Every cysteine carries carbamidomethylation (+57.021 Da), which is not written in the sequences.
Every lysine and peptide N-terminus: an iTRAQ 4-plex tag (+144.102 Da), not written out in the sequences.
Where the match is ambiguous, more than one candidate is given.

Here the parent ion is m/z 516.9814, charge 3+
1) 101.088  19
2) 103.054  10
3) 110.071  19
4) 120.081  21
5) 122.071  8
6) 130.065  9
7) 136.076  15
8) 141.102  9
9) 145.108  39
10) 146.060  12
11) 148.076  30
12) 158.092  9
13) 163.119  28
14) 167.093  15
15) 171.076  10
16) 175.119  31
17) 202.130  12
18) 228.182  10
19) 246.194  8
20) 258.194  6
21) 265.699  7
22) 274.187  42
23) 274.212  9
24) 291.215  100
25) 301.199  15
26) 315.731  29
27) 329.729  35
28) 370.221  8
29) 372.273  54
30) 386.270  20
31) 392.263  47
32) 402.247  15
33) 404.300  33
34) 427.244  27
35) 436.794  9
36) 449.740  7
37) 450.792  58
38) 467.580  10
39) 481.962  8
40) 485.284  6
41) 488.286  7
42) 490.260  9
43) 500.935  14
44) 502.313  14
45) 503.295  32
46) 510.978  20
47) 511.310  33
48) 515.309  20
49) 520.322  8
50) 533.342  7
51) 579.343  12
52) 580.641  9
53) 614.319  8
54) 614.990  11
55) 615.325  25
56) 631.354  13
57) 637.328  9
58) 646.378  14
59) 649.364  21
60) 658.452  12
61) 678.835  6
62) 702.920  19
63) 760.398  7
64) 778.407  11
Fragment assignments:
- 145.108: whole tag
- 258.194: b1
- 265.699: b2++
- 274.187: y1-NH3
- 291.215: y1
- 329.729: b3++
- 386.270: b4++
- 392.263: y2
- 450.792: b5++
- 502.313: y3-H2O
- 503.295: y3-NH3
- 510.978: parent-H2O+++
- 511.310: parent-NH3+++
- 515.309: b6++
- 520.322: y3
- 579.343: b7++
- 631.354: y4-H2O
- 646.378: y8++
- 649.364: y4
- 658.452: b3
- 760.398: y5-H2O
- 778.407: y5
Sequences that fit:
  LKQIEEQTK, very strong, 99%
PTMs: only the fixed ones
Calculated mass: 1547.9248 Da
Precursor mass error: -1.6 ppm
Cleavages seen: 8 of 8
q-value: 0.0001
Organism: Homo sapiens
Observed mass: 1547.922 Da
Order taken from the database: none

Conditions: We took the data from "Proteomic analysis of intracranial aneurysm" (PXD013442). The sample is from Homo sapiens. Recorded for this sample: material: brain vessel tissue; groups in itraq mix: control and three intracranial aneurysm subgroups (pooled). Enzyme: trypsin. Note that the data were acquired on LTQ Orbitrap with HCD fragmentation.